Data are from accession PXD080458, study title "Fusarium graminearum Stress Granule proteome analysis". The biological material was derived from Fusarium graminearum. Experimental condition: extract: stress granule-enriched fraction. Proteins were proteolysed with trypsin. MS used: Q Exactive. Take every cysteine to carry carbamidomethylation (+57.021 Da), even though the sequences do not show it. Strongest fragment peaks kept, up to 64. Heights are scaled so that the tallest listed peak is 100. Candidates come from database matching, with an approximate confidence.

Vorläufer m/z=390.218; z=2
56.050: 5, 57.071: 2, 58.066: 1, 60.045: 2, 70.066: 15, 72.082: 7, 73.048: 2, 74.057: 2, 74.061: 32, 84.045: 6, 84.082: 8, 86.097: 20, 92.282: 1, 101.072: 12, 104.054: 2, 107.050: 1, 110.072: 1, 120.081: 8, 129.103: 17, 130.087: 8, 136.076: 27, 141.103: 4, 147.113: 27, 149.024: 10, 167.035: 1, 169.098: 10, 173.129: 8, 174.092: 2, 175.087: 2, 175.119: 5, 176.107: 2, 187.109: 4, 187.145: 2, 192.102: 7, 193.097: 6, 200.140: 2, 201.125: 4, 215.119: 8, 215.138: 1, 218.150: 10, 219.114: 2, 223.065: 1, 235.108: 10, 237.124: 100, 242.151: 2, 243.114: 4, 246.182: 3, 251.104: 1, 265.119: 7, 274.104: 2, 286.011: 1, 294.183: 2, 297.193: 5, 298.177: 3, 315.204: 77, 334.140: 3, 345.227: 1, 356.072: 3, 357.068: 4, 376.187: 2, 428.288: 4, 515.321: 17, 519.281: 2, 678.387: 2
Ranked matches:
#1 TYSLPAK	0.99
PTMs: none | Molecular formula: C36H58N8O11 | Calculated monoisotopic mass: 778.4225 Da | Bond coverage: 6 of 6 | Precursor neutral mass: 778.421 Da | Order not shown by the fragments: none
Ion assignments: immonium S = 60.05, immonium P = 70.07, a1 = 74.06, immonium K-NH3 = 84.08, immonium L/I = 86.10, y1-H2O = 129.10, y1-NH3 = 130.09, immonium Y = 136.08, int PA-CO = 141.10, y1 = 147.11, int PA = 169.10, y2-H2O = 200.14, y2-NH3 = 201.13, y2 = 218.15, a2 = 237.12, int YS = 251.10, b2 = 265.12, y3-H2O = 297.19, y3-NH3 = 298.18, y3 = 315.20, b3-H2O = 334.14, y4 = 428.29, y5 = 515.32, y6 = 678.39